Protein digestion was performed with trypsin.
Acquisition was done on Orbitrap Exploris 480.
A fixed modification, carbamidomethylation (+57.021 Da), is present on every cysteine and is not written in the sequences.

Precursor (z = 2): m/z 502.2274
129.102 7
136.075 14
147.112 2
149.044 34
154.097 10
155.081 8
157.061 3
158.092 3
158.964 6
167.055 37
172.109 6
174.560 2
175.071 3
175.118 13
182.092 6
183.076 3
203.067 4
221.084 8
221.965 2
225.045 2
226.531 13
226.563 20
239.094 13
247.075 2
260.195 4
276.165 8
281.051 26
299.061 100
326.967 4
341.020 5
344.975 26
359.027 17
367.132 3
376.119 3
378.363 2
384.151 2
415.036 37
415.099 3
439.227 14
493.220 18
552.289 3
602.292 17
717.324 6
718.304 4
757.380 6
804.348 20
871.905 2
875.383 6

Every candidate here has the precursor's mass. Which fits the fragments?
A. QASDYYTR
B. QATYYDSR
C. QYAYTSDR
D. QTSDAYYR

Selected: A, QASDYYTR. Matched fragment ions of the b and y series: 7 for A, 3 for B, 2 for C and 2 for D.

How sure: 0.99
Assignments: 804.348: y6 | 493.220: parent-H2O^2 | 602.292: y4 | 136.075: immonium Y | 439.227: y3 | 175.118: y1 | 276.165: y2 | 182.092: b2-H2O | 172.109: a2 | 875.383: y7 | 717.324: y5 | 183.076: b2-NH3 | 158.092: y1-NH3 | 384.151: b4-H2O